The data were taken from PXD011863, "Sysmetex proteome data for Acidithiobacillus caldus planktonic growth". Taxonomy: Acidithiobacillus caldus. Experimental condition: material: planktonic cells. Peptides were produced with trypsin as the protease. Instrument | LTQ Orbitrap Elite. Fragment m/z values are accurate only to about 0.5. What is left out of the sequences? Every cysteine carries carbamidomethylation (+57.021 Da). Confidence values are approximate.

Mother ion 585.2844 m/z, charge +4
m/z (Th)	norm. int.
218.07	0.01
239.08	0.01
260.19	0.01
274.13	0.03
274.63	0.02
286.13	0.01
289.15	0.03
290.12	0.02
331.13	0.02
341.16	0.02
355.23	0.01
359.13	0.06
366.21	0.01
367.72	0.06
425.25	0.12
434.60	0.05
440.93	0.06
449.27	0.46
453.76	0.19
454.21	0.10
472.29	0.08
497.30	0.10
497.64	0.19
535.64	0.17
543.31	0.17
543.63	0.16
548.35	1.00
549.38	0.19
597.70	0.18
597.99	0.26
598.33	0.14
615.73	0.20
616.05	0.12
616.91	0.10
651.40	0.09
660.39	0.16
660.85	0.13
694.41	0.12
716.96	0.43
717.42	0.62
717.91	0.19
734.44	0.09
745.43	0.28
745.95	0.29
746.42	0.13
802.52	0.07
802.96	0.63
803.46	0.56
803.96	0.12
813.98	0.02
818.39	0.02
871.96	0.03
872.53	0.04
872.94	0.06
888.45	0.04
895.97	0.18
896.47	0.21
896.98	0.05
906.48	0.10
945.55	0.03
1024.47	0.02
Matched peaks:
m/z 218.07: y2
m/z 289.15: y3
m/z 449.27: y4
m/z 548.35: y5
m/z 274.63: y5²⁺
m/z 734.44: y6
m/z 367.72: y6²⁺
m/z 425.25: y7²⁺
m/z 906.48: y8
m/z 453.76: y8²⁺
m/z 660.39: b11²⁺
m/z 716.96: b12²⁺
m/z 745.43: b13²⁺
m/z 802.96: b14²⁺
m/z 895.97: b15²⁺
m/z 597.99: b15³⁺
m/z 945.55: b16²⁺
m/z 888.45: y8-H2O
m/z 651.40: b11-H2O²⁺
m/z 535.64: b9²⁺ or b14³⁺
m/z 549.38: y5+i
Peptide: RHGLDNYRGYSLGN(deam)WVCAAK (confidence 95%)
Modified residues: deamidation on N14
Elemental formula: C102H152N32O30S
Calculated mass: 2337.1073 Da
Mass error: +0.5 ppm
Explained intensity: 50%
Backbone bonds with an ion: 8 of 19
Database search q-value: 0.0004
Protein's organism: Gallus gallus